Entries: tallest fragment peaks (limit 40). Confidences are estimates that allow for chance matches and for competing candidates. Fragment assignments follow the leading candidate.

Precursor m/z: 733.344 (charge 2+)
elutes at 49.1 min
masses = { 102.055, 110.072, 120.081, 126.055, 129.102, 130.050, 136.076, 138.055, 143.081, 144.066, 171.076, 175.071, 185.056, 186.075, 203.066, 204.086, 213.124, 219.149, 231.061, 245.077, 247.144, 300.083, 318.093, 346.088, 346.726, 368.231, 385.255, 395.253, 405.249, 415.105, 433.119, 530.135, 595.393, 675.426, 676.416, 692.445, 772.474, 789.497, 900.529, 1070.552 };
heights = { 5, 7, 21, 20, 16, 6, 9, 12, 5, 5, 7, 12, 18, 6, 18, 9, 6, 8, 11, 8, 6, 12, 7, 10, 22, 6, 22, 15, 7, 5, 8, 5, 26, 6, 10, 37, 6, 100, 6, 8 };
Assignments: 385.26 is y3 | 595.39 is y5 | 692.45 is y6 | 346.73 is y6++ | 789.50 is y7 | 395.25 is y7++ | 203.07 is b2 | 318.09 is b3 | 433.12 is b4 | 368.23 is y3-NH3 | 772.47 is y7-NH3 | 900.53 is y8-H2O | 185.06 is b2-H2O | 300.08 is b3-H2O | 415.11 is b4-H2O | 530.14 is b5-H2O | 175.07 is a2 | 231.06 is int(DD) | 245.08 is int(DE) | 346.09 is int(DDD) | 405.25 is int(PPPL) | 102.06 is imm(E)
Sequences that fit:
  DSDDDEPPPLPRL - 99%
Elemental formula: C62H96N16O25
Explained intensity: 69%
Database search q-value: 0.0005
Protein match: Membrane-associated progesterone receptor component 1 (PGRMC1, O00264)
Residues whose order the peaks leave open: D1-S2, D5-E6, P9-L10, P11-L13

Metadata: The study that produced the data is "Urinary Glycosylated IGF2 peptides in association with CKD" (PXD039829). The sample was taken from Homo sapiens. Sample preparation did not include digestion with a protease.